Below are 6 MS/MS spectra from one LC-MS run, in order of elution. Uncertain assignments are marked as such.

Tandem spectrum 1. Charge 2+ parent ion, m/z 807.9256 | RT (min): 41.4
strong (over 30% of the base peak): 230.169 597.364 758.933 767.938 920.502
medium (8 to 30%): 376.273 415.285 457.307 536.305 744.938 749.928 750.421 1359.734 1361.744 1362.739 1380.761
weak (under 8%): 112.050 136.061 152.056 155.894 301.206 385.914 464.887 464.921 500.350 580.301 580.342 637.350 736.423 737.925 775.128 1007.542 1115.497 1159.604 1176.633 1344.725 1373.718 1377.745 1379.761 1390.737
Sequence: (+229.16)-ARAS(+79.97)PSVTC(+57.02)K(+229.16)
Conf.: 99%
Mods: a TMT 6/10/11-plex tag on the N-terminus, phosphorylation on S4, carbamidomethylation on C9 and a TMT 6/10/11-plex tag on K10 | Molecular formula: C59[13C]8H118N17[15N]2O22PS | Monoisotopic mass: 1613.8366 Da | Taxon: Homo sapiens | Order taken from the database: A3-S4, P5-S6
Peaks accounted for: 758.933: p-H3PO4(2+), 597.364: b4-H3PO4, 230.169: cleaved tag, 920.502: y6, 457.307: b2, 536.305: y2, 376.273: y1, 637.350: y3, 736.423: y4, 500.350: a3, 301.206: b1

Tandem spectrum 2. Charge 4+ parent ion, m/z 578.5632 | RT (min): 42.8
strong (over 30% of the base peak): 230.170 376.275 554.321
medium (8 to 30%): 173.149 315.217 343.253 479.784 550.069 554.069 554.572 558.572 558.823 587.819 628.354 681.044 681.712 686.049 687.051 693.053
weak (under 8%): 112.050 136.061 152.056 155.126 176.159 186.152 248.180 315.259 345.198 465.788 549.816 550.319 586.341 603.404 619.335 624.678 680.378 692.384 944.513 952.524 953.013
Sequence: (+229.16)-INENEK(+229.16)S(+79.97)PSQNRK(+229.16)
Conf.: 90%
Mods: a TMT 6/10/11-plex tag on the N-terminus, a TMT 6/10/11-plex tag on K6, phosphorylation on S7 and a TMT 6/10/11-plex tag on K13 | Molecular formula: C86[13C]12H167N25[15N]3O33P | Monoisotopic mass: 2310.2302 Da | Taxon: Homo sapiens | Order taken from the database: N2-E3, N4-S7, P8-R12
Peaks accounted for: 230.170: cleaved tag, 376.275: y1, 479.784: y6(2+), 554.069: p-H3PO4(4+), 628.354: b7-H3PO4(2+), 343.253: b1, 315.259: a1, 586.341: b3

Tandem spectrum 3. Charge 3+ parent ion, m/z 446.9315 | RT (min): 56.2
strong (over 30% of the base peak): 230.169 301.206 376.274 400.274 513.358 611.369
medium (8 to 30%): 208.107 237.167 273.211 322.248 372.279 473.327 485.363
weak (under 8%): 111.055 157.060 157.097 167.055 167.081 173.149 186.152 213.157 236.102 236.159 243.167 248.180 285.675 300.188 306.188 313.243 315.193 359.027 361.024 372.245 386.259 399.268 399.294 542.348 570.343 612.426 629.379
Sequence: (+229.16)-AVIVSS(+79.97)PK(+229.16)
Conf.: 70%
Alternatives: (+229.16)-AVIVS(+79.97)SPK(+229.16) [25%]
Taxon: Homo sapiens
Peaks accounted for for the first candidate: 400.274: b2, 513.358: b3, 301.206: b1, 376.274: y1, 230.169: cleaved tag, 372.279: a2, 473.327: y2, 237.167: y2(2+), 485.363: a3, 273.211: a1, 612.426: b4, 315.193: y4-H3PO4(2+), 542.348: y3-H3PO4, 300.188: int IVS, 629.379: y4-H3PO4

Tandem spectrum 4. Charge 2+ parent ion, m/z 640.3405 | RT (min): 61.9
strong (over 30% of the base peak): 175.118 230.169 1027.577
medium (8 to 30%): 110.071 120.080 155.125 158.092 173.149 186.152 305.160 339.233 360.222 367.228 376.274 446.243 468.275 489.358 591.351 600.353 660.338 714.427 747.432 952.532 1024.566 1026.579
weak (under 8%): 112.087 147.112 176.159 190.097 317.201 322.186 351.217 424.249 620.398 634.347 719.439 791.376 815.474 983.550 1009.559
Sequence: (+229.16)-HTPS(+79.97)IIFR
Conf.: 98%
Mods: a TMT 6/10/11-plex tag on the N-terminus and phosphorylation on S4 | Molecular formula: C53[13C]4H92N14[15N]O16P | Monoisotopic mass: 1278.6689 Da | Taxon: Homo sapiens | Order taken from the database: P3-I6
Peaks accounted for: 230.169: cleaved tag, 175.118: y1, 591.351: p-H3PO4(2+), 120.080: F immonium, 714.427: y6-H3PO4, 468.275: b2, 367.228: b1, 305.160: y2-NH3, 339.233: a1, 158.092: y1-NH3, 747.432: b5-H3PO4, 110.071: H immonium, 112.087: R-NH3 immonium, 322.186: y2, 815.474: y7-H3PO4, 634.347: b4-H3PO4

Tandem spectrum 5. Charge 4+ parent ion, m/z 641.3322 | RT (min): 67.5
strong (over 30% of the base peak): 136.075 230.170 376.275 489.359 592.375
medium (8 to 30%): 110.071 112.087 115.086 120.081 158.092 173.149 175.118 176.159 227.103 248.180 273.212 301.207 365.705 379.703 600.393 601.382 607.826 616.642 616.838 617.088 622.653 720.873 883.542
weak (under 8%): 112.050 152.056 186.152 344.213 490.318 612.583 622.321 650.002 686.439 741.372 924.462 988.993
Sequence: (+229.16)-NREELGFRPEYSAS(+79.97)QLK(+229.16)
Conf.: 65%
Alternatives: (+229.16)-NREELGFRPEYS(+79.97)ASQLK(+229.16) [25%]
Taxon: Homo sapiens
Peaks accounted for for the first candidate: 230.170: cleaved tag, 376.275: y1, 489.359: y2, 136.075: Y immonium, 617.088: p-H3PO4(4+) isotope, 720.873: b10-NH3(2+), 616.838: p-H3PO4(4+), 120.081: F immonium, 607.826: b8-NH3(2+), 379.703: b4(2+), 600.393: y3-NH3, 112.087: R-NH3 immonium, 924.462: y6-H2O, 344.213: b1, 741.372: b4-NH3, 686.439: y4-H3PO4

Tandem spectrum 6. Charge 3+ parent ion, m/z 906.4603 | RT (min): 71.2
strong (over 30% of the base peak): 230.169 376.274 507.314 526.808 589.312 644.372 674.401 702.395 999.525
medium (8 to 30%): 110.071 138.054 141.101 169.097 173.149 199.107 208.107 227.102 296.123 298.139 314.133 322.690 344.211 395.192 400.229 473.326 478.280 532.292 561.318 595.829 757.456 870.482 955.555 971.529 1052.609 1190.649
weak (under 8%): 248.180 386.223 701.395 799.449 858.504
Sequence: (+229.16)-NTSGLPAEPESVSS(+79.97)PPTLHMK(+229.16)
Conf.: 95%
Mods: a TMT 6/10/11-plex tag on the N-terminus, phosphorylation on S14 and a TMT 6/10/11-plex tag on K21 | Molecular formula: C109[13C]8H192N27[15N]2O40PS | Monoisotopic mass: 2716.3549 Da | Taxon: Homo sapiens | Order taken from the database: T2-S3, P9-S14
Peaks accounted for: 702.395: b5, 230.169: cleaved tag, 589.312: b4, 999.525: b8, 674.401: a5, 376.274: y1, 644.372: y3, 507.314: y2, 526.808: y7(2+), 870.482: b7, 227.102: int EP, 296.123: int PES-H2O, 955.555: y6, 298.139: int PAE, 314.133: int PES, 199.107: int PT, 169.097: int PA, 1052.609: y7, 344.211: b1, 110.071: H immonium, 478.280: y6(2+), 757.456: y4, 561.318: y8-H3PO4(2+), 971.529: a8, 532.292: b3, 141.101: int PA-CO, 322.690: y3(2+), 395.192: int PAEP, 858.504: y5, 799.449: b6

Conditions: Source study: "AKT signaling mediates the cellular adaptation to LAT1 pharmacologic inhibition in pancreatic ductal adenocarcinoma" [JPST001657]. Sample species: Homo sapiens. The enzyme used for digestion was trypsin. Instrument | Q Exactive.